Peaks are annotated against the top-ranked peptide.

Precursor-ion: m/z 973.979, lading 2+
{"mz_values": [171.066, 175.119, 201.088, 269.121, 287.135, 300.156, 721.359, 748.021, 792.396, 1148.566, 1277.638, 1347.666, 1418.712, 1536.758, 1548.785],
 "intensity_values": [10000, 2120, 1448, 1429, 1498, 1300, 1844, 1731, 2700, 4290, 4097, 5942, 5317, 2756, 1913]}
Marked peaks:
mz,ion
175.119,y_1
201.088,internal EA
269.121,b_3-H2O
287.135,b_3
721.359,y_6
792.396,y_7
1148.566,y_10
1347.666,y_12
1418.712,y_13
Best hit: ASQLEAAQNEIAAFQAER
Assignment confidence: high
Next best: n/a
Molecular formula: C82H131N25O30 | Theoretical neutral mass: 1945.9494 Da | Share of listed intensity explained: 55% | Measured neutral mass: 1945.943 Da

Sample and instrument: Sample details: organism: Thalassiosira pseudonana; strain: CCMP1335; material: whole cells; treatment: cobalt added (no zinc); time: log phase; medium: EDTA-buffered trace metal seawater medium. The protein sample was treated with trypsin for digestion. The mass spectrometer was Q Exactive.